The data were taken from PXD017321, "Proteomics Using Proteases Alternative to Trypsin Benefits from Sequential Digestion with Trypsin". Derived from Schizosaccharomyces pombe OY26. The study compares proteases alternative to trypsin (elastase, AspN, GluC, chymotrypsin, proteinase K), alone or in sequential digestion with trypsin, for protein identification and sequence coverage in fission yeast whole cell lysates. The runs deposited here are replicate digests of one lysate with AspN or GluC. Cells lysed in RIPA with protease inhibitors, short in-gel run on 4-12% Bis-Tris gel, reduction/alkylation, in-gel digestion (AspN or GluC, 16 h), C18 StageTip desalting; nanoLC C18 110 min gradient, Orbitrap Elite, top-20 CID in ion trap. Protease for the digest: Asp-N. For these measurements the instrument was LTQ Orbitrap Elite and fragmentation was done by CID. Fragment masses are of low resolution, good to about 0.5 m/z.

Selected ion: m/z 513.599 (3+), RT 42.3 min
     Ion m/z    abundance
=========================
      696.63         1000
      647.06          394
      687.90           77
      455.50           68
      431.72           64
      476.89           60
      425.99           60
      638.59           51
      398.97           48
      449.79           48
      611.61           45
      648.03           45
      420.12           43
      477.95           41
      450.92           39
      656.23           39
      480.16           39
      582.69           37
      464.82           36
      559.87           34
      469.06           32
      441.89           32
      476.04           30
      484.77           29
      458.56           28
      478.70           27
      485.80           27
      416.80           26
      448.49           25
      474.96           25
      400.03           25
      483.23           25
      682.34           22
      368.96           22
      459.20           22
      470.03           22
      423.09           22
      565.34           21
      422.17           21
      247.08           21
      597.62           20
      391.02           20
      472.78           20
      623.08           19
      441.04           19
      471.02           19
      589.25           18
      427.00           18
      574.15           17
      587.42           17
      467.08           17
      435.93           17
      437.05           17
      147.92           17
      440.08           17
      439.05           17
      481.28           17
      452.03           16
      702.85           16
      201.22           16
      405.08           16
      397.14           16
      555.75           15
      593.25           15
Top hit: DIHKDKLDQQAVE - 99%
PTMs: none
Monoisotopic mass: 1537.7736 Da
Explained intensity: 44%
Bond coverage: 2 of 12
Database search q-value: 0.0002
Protein: Iron-sulfur cluster biogenesis chaperone, mitochondrial (ssc1, P22774)
Protein positions: 594-606
Species: Schizosaccharomyces pombe
Measured neutral mass: 1537.775 Da
Stretches of unproven order: D1-A11
Ion assignments:
y_2 +VE 247.08
b_11 2+ 647.06
b_12 2+ +V 696.63